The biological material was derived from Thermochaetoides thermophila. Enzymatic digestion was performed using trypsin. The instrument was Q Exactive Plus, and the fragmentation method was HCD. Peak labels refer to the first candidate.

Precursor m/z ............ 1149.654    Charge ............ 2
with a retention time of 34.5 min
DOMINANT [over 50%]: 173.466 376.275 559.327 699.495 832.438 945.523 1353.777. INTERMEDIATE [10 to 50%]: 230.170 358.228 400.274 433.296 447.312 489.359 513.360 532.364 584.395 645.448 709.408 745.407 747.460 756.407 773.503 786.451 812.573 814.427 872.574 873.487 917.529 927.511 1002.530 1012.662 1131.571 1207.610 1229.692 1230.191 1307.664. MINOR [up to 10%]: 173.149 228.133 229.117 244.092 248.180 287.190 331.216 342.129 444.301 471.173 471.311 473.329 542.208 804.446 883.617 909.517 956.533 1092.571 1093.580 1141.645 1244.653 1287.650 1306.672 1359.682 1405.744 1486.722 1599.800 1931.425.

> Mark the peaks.
y_1 = 376.275, y_2 = 489.359, y_4 = 699.495, y_5 = 812.573, y_6 = 883.617, y_7 = 1012.662, y_10 = 1353.777, b_1 = 331.216, b_2 = 444.301, b_3 = 559.327, b_4 = 745.407, b_5 = 832.438, b_6 = 945.523, b_11 = 1486.722, b_12 = 1599.800, b_5-H2O = 814.427, b_6-H2O = 927.511, a_5 = 804.446, a_6 = 917.529, internal LD = 229.117, internal PED = 342.129, internal PEDE = 471.173, internal PEDEA = 542.208, whole tag = 230.170

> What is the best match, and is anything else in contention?
[+229.1629]-TLDWSIPEDEALPLLK[+229.1629]
Probability: 99%
Alternatives: n/a

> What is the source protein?
Putative aryl-alcohol protein (CTHT_0046570, G0S9N9, Chaetomium thermophilum), residues 45 to 60.